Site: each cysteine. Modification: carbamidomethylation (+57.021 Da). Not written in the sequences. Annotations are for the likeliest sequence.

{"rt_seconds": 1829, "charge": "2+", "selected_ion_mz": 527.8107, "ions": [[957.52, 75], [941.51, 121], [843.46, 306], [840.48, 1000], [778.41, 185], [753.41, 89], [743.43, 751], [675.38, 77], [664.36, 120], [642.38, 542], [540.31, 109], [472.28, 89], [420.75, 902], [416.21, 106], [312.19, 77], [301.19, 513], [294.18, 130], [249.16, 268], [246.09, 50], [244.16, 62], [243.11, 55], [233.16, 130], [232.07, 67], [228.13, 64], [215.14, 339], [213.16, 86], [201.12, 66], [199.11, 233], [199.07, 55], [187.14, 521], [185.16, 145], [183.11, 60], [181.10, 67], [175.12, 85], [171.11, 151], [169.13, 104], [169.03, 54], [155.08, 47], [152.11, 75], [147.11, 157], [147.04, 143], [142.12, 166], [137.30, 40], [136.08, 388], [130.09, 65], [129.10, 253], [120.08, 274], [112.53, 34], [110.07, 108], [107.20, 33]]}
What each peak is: y1 (147.11) | y2 (244.16) | y3 (301.19) | y4 (416.21) | y6 (642.38) | y7 (743.43) | y8 (840.48) | y8++ (420.75) | b2 (215.14) | b3 (312.19) | y1-H2O (129.10) | y1-NH3 (130.09) | b3-H2O (294.18) | a2 (187.14) | int(GP) (155.08) | int(TP-CO) (171.11) | int(TP-H2O) (181.10) | int(TP) (199.11)
Candidates, best first:
* LTPTIIDGPK	99%
Elemental formula: C48H83N11O15
Calculated mass: 1053.6070 Da
Error: -0.2 ppm
Intensity explained: 61%
Cleavages seen: 7 of 9
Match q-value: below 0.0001
Source protein: DNA ligase 1 (CDC9, P04819)
Taxon: Saccharomyces cerevisiae
Observed mass: 1053.607 Da
Stretches of unproven order: L1-T2

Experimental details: The sample originates from Saccharomyces cerevisiae. Cleaved with trypsin.